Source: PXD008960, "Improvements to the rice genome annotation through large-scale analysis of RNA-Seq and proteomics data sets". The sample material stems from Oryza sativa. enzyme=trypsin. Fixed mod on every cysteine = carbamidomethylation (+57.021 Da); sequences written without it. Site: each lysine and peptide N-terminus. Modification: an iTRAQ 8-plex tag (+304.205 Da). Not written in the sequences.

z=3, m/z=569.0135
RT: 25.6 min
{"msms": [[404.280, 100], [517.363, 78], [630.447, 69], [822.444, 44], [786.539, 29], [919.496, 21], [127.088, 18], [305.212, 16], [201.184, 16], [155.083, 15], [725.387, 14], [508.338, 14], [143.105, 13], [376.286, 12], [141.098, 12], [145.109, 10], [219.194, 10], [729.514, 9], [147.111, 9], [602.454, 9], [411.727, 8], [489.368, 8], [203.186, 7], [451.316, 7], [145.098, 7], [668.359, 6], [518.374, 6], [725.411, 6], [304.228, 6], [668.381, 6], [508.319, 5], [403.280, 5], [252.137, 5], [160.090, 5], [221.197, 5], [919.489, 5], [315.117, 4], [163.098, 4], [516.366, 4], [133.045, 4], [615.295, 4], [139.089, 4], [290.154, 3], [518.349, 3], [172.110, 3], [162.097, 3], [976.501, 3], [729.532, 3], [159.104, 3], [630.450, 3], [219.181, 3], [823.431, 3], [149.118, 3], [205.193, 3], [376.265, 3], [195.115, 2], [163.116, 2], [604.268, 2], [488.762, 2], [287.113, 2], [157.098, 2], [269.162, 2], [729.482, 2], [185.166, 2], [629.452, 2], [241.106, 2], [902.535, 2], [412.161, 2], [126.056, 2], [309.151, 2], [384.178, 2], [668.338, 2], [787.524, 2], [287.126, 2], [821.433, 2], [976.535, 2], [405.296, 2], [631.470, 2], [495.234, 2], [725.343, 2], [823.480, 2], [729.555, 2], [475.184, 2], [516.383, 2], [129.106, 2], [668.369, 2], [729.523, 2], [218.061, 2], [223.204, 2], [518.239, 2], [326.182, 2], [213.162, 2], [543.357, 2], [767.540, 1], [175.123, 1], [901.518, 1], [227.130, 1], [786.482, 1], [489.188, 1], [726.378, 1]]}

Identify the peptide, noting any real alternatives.
VILVGPPGCGK
Chance of being right: 0.99

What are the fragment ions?
155.083 (int(GP)) | 157.098 (int(VG)) | 218.061 (int(GC)) | 305.212 (intact tag) | 376.286 (a1) | 404.280 (b1) | 411.727 (y5^2) | 451.316 (y1) | 488.762 (y7^2) | 489.368 (a2) | 508.338 (y2) | 517.363 (b2) | 602.454 (a3) | 630.450 (b3) | 668.369 (y3) | 725.387 (y4) | 729.514 (b4) | 786.539 (b5) | 822.444 (y5) | 919.496 (y6)

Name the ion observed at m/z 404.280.
Peak m/z 404.280 -> b1: the first residue (V), charge 1+.

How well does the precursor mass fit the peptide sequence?
Compared with the calculated m/z (569.0145), the error amounts to -1.8 ppm.

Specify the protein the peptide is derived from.
Adenylate kinase 3 (ADK-A, Q08479), residues 31 to 41.

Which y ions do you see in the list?
y1, y2, y3, y4, y5, y6 and y7.